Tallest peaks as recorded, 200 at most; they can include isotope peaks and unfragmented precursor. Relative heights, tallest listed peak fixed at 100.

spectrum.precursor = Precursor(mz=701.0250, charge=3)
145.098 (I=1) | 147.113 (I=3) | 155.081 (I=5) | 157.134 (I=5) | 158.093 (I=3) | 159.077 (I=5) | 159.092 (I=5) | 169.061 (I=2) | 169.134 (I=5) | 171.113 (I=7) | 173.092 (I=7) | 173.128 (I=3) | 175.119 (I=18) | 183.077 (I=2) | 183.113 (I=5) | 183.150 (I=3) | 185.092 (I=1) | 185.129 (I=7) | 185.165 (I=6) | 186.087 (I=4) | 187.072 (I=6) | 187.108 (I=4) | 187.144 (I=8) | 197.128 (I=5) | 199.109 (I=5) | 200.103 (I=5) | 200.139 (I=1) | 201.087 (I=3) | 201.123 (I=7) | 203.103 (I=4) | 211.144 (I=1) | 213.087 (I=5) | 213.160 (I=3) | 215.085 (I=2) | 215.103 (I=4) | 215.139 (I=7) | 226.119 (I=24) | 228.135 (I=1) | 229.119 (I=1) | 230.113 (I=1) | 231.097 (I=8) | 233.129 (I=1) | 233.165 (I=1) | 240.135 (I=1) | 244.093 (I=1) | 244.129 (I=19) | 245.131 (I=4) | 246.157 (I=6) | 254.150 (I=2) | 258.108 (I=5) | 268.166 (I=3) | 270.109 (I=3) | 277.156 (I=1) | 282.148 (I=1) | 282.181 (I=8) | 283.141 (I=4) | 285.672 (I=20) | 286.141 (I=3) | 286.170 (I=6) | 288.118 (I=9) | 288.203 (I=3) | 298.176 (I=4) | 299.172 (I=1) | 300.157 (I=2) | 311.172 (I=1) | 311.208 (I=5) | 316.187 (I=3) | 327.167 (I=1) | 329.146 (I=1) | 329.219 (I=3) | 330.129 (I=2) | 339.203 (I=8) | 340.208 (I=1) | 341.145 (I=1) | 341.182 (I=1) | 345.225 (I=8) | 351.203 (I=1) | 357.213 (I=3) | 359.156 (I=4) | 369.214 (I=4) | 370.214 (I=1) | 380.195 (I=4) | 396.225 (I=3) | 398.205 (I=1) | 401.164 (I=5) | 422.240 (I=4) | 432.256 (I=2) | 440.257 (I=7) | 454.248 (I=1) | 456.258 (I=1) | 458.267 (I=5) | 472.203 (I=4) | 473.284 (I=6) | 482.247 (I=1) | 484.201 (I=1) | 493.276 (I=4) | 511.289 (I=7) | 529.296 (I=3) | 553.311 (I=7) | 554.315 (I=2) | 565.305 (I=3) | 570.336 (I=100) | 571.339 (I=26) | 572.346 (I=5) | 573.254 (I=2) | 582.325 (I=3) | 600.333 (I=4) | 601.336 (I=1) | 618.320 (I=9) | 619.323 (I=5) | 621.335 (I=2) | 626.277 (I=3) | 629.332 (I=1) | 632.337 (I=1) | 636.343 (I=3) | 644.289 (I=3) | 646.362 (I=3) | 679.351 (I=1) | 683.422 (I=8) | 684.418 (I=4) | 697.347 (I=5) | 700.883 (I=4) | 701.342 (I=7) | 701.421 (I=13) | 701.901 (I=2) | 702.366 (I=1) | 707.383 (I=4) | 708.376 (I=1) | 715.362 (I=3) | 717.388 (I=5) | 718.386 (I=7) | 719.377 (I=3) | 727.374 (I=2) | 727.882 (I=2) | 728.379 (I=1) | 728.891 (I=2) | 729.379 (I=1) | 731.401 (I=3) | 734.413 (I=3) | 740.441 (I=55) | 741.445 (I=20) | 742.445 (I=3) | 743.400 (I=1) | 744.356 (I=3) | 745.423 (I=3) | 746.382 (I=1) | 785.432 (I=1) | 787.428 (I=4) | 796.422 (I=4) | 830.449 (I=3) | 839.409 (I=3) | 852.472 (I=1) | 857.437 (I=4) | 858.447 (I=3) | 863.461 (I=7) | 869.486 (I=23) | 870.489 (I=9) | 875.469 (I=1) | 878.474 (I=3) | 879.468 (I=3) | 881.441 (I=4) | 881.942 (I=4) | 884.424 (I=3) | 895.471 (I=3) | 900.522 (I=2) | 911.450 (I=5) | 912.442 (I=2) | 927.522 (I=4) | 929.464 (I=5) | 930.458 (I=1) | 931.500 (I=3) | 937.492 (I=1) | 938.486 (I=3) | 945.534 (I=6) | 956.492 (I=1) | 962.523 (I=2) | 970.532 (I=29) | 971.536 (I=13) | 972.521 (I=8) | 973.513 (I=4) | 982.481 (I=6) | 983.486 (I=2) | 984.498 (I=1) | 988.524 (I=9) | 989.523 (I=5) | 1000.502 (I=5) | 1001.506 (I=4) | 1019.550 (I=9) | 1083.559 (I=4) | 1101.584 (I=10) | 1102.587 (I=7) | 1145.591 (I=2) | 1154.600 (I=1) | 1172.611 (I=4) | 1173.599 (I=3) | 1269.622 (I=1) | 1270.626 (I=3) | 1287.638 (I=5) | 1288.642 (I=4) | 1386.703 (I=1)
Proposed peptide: AATLTAADVDAMTEGLPQGLR
Estimated confidence: 99%
Alternatives: none
Chemical formula: C88H149N25O32S
Error: +0.5 ppm
Matched intensity: 62%
Bond coverage: 17 of 20
Source protein: non-specific serine/threonine protein kinase (MXAN_2177, Q1DAC3)
Position in protein: 317-337
Order taken from the database: A1-T3, T5-A6
Identified fragments: 570.336 [y5], 740.441 [y7], 970.532 [y9], 571.339 [y5 isotope], 226.119 [b3-H2O], 869.486 [y8], 285.672 [y5²⁺], 741.445 [y7 isotope], 244.129 [b3], 175.119 [y1], 971.536 [y9 isotope], 870.489 [y8 isotope], 288.118 [int(TEG)], 683.422 [y6], 339.203 [b4-H2O], 231.097 [int(TE)], 187.144 [int(TL-CO)], 345.225 [y3], 173.092 [int(AT)], 171.113 [int(GL)], 215.139 [int(TL)], 511.289 [b6-H2O], 553.311 [y5-NH3], 187.072 [int(AD)], 473.284 [y4], 982.481 [b11-H2O], 286.170 [y5²⁺ isotope], 401.164 [int(ADVD)], 1287.638 [y12], 258.108 [int(AAD)], 929.464 [b10], 911.450 [b10-H2O], 159.077 [int(AD-CO)], 572.346 [y5 2nd isotope], 213.087 [int(TE-H2O)], 1000.502 [b11], 697.347 [b8-H2O], 197.128 [int(TL-H2O)], 155.081 [int(AT-H2O)], 203.103 [int(TE-CO)], 796.422 [b9-H2O], 186.087 [int(QG)], 245.131 [b3 isotope], 215.103 [int(DV)], 1083.559 [y10-H2O], 298.176 [int(TLT-H2O)], 283.141 [int(PQG)], 1001.506 [b11 isotope], 1172.611 [y11], 600.333 [b7], 1288.642 [y12 isotope], 187.108 [int(DV-CO)], 359.156 [int(TAAD)], 329.219 [a4], 742.445 [y7 2nd isotope], 582.325 [b7-H2O], 529.296 [b6], 396.225 [int(GLPQ)], 268.166 [int(GLP)], 715.362 [b8], 357.213 [b4], 286.141 [int(ADV)], 288.203 [y2], 270.109 [int(TEG-H2O)], 158.093 [y1-NH3], 183.150 [int(LP-CO)], 316.187 [int(TLT)], 983.486 [b11-H2O isotope], 554.315 [y5-NH3 isotope], 330.129 [int(DVD)], 300.157 [int(EGL)], 456.258 [y4-NH3], 1154.600 [y11-H2O], 1386.703 [y13], 1269.622 [y12-H2O], 340.208 [b4-H2O isotope], 145.098 [int(AT-CO)], 299.172 [int(QGL)], 211.144 [int(LP)], 277.156 [y5-NH3²⁺], 601.336 [b7 isotope]

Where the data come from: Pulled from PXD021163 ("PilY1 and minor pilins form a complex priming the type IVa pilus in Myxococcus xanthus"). This sample is of Myxococcus xanthus DK 1622 origin. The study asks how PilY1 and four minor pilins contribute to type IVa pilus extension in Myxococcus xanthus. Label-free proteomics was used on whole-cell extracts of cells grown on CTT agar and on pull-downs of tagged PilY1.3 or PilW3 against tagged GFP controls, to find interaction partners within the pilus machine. Digestion: trypsin. Instrument | Q Exactive.